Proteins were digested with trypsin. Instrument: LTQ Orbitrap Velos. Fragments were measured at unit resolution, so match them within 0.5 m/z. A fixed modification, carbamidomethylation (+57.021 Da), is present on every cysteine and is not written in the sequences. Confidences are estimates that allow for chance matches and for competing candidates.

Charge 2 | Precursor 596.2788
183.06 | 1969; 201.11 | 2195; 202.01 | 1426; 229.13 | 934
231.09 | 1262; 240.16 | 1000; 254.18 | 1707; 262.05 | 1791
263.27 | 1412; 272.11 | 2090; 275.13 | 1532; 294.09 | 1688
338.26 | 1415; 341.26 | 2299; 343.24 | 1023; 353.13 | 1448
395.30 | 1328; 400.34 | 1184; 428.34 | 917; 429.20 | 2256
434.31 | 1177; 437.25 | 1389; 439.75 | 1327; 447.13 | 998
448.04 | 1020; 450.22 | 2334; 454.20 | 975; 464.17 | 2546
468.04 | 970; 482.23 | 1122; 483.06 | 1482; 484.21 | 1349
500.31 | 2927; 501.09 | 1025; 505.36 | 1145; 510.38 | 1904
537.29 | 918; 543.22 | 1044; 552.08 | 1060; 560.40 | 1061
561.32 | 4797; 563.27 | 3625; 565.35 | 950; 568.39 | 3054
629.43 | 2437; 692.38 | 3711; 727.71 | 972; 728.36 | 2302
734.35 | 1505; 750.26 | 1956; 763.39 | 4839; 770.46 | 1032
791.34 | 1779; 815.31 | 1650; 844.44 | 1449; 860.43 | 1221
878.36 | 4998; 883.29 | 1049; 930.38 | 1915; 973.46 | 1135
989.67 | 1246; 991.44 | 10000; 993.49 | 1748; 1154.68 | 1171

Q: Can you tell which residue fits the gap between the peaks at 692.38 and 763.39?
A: The difference is 71.01, which corresponds to alanine (A), residue mass 71.04.

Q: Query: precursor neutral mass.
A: In daltons, 1190.543, from (m/z − 1.00728) × 2.

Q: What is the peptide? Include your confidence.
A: AELDAEVDSDK
Match probability: 0.99

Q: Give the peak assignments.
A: y2 +DK = 262.05 | y4 +DS = 464.17 | y5 +V = 563.27 | y6 +E = 692.38 | y7 +A = 763.39 | y8 +D = 878.36 | y8(2+) = 439.75 | y9 +L = 991.44 | b2 +AE = 201.11 | b4 +LD = 429.20 | b5 +A = 500.31 | b6 +E = 629.43 | b7 +V = 728.36 | b9 +DS = 930.38 | y4-NH3 = 447.13 | y9-H2O = 973.46 | b2-H2O = 183.06 | b5-H2O = 482.23